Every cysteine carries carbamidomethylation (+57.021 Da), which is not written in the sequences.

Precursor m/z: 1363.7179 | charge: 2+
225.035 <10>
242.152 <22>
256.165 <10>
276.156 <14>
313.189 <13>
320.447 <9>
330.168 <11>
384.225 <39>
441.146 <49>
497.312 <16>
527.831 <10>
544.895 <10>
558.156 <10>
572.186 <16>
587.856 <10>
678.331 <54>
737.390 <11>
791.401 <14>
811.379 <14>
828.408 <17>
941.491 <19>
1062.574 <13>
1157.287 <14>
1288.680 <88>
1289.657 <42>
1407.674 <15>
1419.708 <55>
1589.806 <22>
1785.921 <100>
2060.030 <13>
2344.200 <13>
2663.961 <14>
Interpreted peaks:
mz,ion
242.152,internal LQ
256.165,b3
276.156,y2
313.189,internal ALQ
384.225,b4
497.312,b5
678.331,y6
791.401,y7
811.379,b8-NH3
828.408,b8
941.491,b9
1062.574,y10
1288.680,y12
1419.708,y13
1589.806,y15
1785.921,y17
Sequence: AALQIGNCLPVGIMPEGTIISSVEEK
Certainty: fairly high
Modifications: only the fixed ones
Mass error: +6.7 ppm
Share of listed intensity explained: 66%
Cleavages seen: 12 of 25
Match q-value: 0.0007
Protein's organism: Nematostella vectensis
Order not shown by the fragments: A1-L3, G6-C8, P10-V11, G12-I13, P15-E16, G17-I19, S21-E24, E25-K26

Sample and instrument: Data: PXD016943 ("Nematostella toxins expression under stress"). Sample source (organism): Nematostella vectensis. Sample details: material: whole polyps (3 females pooled); strain: North Carolina population; treatment: control (20 °C, normal conditions). Proteins were digested with trypsin. The measurements used Q Exactive as the mass spectrometer and HCD for fragmentation.